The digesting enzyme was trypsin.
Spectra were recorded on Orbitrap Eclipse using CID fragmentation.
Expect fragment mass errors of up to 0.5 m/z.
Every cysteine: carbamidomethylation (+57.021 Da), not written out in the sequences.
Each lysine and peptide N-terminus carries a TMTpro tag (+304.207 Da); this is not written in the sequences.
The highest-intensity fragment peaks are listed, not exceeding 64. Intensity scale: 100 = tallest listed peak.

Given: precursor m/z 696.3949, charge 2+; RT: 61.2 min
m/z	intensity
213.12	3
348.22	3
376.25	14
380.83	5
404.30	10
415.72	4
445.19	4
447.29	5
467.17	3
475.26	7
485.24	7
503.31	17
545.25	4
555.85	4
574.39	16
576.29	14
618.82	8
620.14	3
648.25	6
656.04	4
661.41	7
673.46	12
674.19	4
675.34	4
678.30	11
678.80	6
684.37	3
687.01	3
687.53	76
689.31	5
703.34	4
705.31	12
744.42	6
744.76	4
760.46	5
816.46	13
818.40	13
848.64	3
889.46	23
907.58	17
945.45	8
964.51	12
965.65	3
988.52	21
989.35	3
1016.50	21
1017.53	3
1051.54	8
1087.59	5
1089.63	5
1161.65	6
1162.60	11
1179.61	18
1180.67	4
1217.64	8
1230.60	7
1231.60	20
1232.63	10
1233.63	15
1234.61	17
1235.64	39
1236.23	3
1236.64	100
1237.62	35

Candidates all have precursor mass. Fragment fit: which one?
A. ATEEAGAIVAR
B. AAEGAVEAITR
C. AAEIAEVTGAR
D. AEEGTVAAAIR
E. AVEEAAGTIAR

C (AAEIAEVTGAR).

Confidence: 99%
Peak labels: {"404.30": "y4", "503.31": "y5 +V", "703.34": "y7 +AE", "816.46": "y8 +I", "945.45": "y9 +E", "1016.50": "y10 +A", "376.25": "b1 +A", "447.29": "b2 +A", "576.29": "b3 +E", "689.31": "b4 +I", "760.46": "b5 +A", "889.46": "b6 +E", "988.52": "b7 +V", "1089.63": "b8 +T", "1217.64": "b10 +GA", "485.24": "y5-H2O", "348.22": "a1", "661.41": "a4", "687.53": "prec-H2O 2+", "989.35": "b7 13C", "1017.53": "y10 13C"}